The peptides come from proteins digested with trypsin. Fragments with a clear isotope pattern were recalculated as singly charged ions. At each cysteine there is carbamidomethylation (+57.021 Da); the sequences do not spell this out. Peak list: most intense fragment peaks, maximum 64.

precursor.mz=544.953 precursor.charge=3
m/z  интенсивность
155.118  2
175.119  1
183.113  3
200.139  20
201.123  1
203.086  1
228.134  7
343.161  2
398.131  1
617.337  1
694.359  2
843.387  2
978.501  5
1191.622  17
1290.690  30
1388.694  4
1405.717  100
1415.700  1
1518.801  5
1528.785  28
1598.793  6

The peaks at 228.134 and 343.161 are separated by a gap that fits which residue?
Delta = 115.027; match: aspartate (D) (residue mass 115.027).

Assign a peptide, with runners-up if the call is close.
NLDVGRPTYTNLNR, firm

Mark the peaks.
175.119 is y1, 617.337 is y5, 978.501 is y8, 1191.622 is y10, 1290.690 is y11, 1405.717 is y12, 1518.801 is y13, 228.134 is b2, 343.161 is b3, 1388.694 is y12-NH3, 694.359 is y12-H2O^2+, 200.139 is a2

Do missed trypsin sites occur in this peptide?
There are none.

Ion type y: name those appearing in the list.
y1, y5, y8, y10, y11, y12 and y13.

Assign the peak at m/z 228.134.
For m/z 228.134, the assignment is b2: the first 2 residues (NL), charge 1+.